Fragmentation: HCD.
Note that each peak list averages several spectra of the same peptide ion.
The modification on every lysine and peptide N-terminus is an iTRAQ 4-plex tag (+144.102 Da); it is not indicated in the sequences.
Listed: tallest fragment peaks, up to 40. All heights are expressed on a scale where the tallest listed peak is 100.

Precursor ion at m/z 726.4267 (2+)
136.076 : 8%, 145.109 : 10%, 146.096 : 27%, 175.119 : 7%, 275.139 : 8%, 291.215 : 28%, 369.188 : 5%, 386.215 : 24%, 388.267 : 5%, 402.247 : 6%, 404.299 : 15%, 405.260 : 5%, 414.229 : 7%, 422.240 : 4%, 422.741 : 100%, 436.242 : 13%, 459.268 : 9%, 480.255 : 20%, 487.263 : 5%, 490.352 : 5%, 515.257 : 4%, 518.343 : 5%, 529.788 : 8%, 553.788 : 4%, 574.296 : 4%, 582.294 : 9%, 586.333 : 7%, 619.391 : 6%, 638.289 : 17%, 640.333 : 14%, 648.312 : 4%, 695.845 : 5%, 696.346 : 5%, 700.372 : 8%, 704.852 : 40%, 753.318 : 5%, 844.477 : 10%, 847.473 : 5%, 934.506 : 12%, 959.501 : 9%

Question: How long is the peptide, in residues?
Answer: A total of 10 residues.

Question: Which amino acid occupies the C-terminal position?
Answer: Residue: lysine (K).

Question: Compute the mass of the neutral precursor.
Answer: (m/z − 1.00728) × 2 = 1450.839 Da.

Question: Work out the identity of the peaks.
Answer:
mz,ion
145.109,tag ion
291.215,y1
404.299,y2
405.260,b2
490.352,a3
518.343,b3
619.391,y4
847.473,y6
934.506,y7

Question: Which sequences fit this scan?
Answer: IFLSNNSQLK
Certainty: firm, 99%
Other possibilities: none

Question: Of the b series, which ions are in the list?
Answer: b2 and b3.